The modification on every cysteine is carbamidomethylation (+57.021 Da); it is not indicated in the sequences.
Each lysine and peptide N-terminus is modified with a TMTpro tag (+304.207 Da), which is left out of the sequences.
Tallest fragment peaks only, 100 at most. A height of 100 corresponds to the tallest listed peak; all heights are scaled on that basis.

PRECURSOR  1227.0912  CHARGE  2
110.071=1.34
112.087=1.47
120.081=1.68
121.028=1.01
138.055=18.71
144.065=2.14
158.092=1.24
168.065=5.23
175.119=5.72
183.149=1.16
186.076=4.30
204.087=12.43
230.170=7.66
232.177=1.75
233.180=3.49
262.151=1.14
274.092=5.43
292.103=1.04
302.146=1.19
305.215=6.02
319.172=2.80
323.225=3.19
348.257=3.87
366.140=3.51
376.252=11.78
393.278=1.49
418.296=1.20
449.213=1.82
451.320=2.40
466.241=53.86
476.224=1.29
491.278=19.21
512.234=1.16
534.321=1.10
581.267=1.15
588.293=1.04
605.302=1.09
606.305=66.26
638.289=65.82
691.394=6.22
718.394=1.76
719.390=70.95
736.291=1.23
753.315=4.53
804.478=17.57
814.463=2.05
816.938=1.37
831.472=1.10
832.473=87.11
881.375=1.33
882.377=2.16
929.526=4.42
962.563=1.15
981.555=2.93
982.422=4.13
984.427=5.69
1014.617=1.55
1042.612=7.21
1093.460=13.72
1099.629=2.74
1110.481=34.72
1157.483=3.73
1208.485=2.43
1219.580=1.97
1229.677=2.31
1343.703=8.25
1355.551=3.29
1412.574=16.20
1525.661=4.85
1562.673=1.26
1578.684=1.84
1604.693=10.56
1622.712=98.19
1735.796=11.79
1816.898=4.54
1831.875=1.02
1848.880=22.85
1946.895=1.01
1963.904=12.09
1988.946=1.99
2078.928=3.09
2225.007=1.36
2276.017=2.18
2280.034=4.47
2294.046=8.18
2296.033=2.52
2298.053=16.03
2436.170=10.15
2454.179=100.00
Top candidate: ADDLLPLGEDQTQDGDFGSR - 99%
Modified residues: only the fixed ones | Monoisotopic mass: 2452.1679 Da | Share of listed intensity explained: 55% | Protein match: U4/U6.U5 tri-snRNP-associated protein 1 (Sart1, Q5XIW8) | Species: Rattus norvegicus | Stretches of unproven order: E9-D10
Fragment annotation: 112.09 is Imm-R-NH3, 120.08 is Imm-F, 158.09 is y1-NH3, 175.12 is y1, 262.15 is y2, 302.15 is y3-NH3, 305.22 is tag ion, 319.17 is y3, 348.26 is a1, 376.25 is b1, 449.21 is y4-NH3, 466.24 is y4, 491.28 is b2, 512.23 is PLGED internal, 581.27 is y5, 588.29 is b3-H2O, 606.31 is b3, 638.29 is y6, 691.39 is a4, 719.39 is b4, 736.29 is y7-NH3, 753.32 is y7, 804.48 is a5, 814.46 is b5-H2O, 832.47 is b5, 881.38 is y8, 929.53 is b6, 982.42 is y9, 1014.62 is a7, 1042.61 is b7, 1093.46 is y10-NH3, 1099.63 is b8, 1110.48 is y10, 1208.49 is y11-NH3, 1343.70 is b10, 1604.69 is y15-NH3

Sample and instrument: Source organism: Rattus norvegicus. Experimental condition: material: hippocampus; time: young adult (8 weeks old at start); tmt mix: ethanol gavage and water gavage rats; fraction: 9. Proteins were proteolysed with trypsin. Tandem mass spectra were obtained on Q Exactive HF.